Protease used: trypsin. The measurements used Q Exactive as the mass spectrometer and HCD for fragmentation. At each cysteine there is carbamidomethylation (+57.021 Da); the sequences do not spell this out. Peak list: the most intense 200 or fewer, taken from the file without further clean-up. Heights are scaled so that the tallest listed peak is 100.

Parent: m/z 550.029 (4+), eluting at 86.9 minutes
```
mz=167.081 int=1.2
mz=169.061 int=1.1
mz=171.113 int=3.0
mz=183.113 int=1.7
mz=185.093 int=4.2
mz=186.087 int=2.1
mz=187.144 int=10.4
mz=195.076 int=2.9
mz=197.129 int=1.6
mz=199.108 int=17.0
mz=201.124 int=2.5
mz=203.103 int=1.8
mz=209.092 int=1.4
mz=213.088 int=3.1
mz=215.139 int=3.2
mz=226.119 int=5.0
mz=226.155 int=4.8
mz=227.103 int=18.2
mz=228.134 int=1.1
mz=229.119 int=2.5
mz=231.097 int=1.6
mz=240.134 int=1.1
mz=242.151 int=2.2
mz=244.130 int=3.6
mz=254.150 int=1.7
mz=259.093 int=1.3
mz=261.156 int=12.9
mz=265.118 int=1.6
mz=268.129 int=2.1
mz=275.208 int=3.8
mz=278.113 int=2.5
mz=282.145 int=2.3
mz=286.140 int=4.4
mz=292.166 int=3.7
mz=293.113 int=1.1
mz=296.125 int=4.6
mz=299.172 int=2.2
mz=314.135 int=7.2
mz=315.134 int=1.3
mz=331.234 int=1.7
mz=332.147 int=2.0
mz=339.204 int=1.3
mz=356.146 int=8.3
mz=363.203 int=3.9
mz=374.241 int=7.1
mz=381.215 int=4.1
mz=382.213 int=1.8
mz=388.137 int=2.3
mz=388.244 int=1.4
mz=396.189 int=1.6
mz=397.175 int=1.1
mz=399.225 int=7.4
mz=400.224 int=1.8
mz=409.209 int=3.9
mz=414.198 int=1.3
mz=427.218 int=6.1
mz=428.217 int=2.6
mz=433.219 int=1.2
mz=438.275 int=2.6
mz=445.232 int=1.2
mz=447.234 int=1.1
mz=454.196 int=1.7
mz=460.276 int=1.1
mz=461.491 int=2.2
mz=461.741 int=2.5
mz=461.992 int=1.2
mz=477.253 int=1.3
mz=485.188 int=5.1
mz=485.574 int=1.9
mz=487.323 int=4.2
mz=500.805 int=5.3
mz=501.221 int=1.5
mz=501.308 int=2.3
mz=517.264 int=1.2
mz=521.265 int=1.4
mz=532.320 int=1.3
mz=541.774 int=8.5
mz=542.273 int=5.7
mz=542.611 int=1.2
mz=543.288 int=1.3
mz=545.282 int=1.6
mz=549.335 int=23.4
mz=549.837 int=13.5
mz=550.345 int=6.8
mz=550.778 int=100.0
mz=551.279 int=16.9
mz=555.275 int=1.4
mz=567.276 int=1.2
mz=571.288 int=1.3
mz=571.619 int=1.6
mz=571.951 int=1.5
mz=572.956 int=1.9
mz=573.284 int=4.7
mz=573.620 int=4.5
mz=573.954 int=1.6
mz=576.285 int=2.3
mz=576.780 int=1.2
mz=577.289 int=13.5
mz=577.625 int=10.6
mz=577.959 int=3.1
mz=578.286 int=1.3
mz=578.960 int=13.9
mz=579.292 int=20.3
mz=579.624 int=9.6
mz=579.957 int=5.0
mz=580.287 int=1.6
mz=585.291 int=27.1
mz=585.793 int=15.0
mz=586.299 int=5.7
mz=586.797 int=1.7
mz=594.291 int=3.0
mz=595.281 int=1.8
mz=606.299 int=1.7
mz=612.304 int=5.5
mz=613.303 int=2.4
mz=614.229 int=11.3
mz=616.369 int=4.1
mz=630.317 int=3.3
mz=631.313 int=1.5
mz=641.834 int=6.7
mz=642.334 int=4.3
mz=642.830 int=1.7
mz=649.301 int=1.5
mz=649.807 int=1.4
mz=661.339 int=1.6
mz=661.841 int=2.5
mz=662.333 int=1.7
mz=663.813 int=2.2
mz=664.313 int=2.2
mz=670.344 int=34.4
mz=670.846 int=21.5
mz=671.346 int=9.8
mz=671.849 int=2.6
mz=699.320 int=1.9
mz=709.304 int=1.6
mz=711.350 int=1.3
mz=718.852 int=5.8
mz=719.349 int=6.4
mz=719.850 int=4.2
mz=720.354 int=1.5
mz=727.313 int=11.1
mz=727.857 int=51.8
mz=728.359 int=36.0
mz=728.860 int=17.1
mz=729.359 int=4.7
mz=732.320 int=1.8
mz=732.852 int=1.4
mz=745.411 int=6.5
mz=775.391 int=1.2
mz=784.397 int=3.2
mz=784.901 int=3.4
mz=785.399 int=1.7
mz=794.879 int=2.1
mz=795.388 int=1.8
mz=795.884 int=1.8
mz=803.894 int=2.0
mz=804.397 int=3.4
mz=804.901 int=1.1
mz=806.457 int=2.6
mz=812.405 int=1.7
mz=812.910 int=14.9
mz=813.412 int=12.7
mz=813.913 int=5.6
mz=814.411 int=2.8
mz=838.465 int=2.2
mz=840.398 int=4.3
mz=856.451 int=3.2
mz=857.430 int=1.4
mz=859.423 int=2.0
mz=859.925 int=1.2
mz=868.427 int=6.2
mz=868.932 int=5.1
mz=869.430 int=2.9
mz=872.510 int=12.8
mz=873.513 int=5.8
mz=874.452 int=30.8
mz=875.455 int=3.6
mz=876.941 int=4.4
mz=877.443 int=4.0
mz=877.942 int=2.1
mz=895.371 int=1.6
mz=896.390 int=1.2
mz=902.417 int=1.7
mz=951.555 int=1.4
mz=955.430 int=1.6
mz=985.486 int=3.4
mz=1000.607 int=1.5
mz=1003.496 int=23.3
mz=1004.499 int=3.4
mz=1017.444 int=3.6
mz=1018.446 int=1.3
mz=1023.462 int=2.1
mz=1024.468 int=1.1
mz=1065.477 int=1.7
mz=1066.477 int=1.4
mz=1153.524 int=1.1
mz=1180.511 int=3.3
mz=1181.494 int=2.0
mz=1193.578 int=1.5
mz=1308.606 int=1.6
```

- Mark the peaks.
  727.857 y12^2, 728.359 y12^2 isotope, 670.344 y11^2, 585.291 y9^2, 670.846 y11^2 isotope, 728.860 y12^2 2nd isotope, 585.793 y9^2 isotope, 812.910 y14^2, 813.412 y14^2 isotope, 671.346 y11^2 2nd isotope, 541.774 y8^2, 399.225 int(LDGL), 314.135 b3-H2O, 641.834 y10^2, 719.349 y12-NH3^2, 868.427 y15-NH3^2, 427.218 b4-H2O, 718.852 y12-H2O^2, 542.273 y8^2 isotope, 586.299 y9^2 2nd isotope, 813.913 y14^2 2nd isotope, 612.304 b6-H2O, 868.932 y15-NH3^2 isotope, 573.284 b5, 729.359 y12^2 3rd isotope, 876.941 y15^2, 286.140 int(GLD), 642.334 y10^2 isotope, 719.850 y12-NH3^2 isotope, 877.443 y15^2 isotope, 275.208 y2, 804.397 y14-NH3^2, 784.901 y13^2 isotope, 630.317 b6, 784.397 y13^2, 213.088 b2-H2O, 869.430 y15-NH3^2 2nd isotope, 814.411 y14^2 3rd isotope, 438.275 y3, 428.217 b4-H2O isotope, 671.849 y11^2 3rd isotope, 661.841 y11-H2O^2 isotope, 613.303 b6-H2O isotope, 576.285 y9-H2O^2, 299.172 int(IQG), 877.942 y15^2 2nd isotope, 332.147 b3, 485.574 y12^3, 203.103 a2, 586.797 y9^2 3rd isotope, 785.399 y13^2 2nd isotope, 642.830 y10^2 2nd isotope, 661.339 y11-H2O^2, 231.097 b2, 720.354 y12-NH3^2 2nd isotope, 555.275 b5-H2O, 414.198 int(QGLD), 477.253 y7^2, 775.391 y13-H2O^2, 445.232 b4, 447.234 y11^3, 804.901 y14-NH3^2 isotope

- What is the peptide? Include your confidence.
  ETTIQGLDGLSERCAQYKK - near certain, 99%

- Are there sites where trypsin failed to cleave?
  It contains 2, located after R13 and K18.